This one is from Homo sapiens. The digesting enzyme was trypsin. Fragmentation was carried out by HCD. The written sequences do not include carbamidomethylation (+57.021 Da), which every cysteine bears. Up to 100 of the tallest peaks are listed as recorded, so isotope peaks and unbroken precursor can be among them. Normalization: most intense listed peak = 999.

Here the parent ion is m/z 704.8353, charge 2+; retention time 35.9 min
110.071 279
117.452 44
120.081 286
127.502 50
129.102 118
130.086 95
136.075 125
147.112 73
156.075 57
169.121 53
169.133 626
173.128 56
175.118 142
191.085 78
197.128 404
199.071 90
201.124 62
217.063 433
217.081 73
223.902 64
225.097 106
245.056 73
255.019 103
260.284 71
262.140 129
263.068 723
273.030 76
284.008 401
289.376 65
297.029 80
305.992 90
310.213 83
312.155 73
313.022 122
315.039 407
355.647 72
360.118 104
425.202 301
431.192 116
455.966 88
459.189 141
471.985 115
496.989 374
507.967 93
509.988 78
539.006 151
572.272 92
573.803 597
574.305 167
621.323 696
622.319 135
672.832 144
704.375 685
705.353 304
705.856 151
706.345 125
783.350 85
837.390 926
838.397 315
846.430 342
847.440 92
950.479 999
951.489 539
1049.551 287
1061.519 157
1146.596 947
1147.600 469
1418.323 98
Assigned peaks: 147.112 [y1+], 262.140 [y2+], 425.202 [y3+], 621.323 [y5+], 837.390 [y7+], 950.479 [y8+], 1049.551 [y9+], 1146.596 [y10+], 573.803 [y10++], 263.068 [b2+], 360.118 [b3+], 459.189 [b4+], 572.272 [b5+], 129.102 [y1-H2O+], 130.086 [y1-NH3+], 199.071 [b2-CH4SO+], 245.056 [b2-H2O+], 431.192 [a4+], 672.832 [parent-CH4SO++], 169.133 [int PV-CO], 173.128 [int LS-CO], 197.128 [int PV], 201.124 [int LS], 217.081 [int SE], 310.213 [int PVL], 312.155 [int DPV], 136.075 [immonium Y], 574.305 [y10++ 13C], 838.397 [y7+ 13C], 951.489 [y8+ 13C], 1147.600 [y10+ 13C]
Candidates, best first:
1) M[+15.9949]DPVLSEPVYDK	confident, 99%
Mods: oxidation on M1; Calculated mass: 1407.6592 Da; Precursor mass error: -2.2 ppm; Share of listed intensity explained: 61%; Cleavages seen: 8 of 11; Measured neutral mass: 1407.656 Da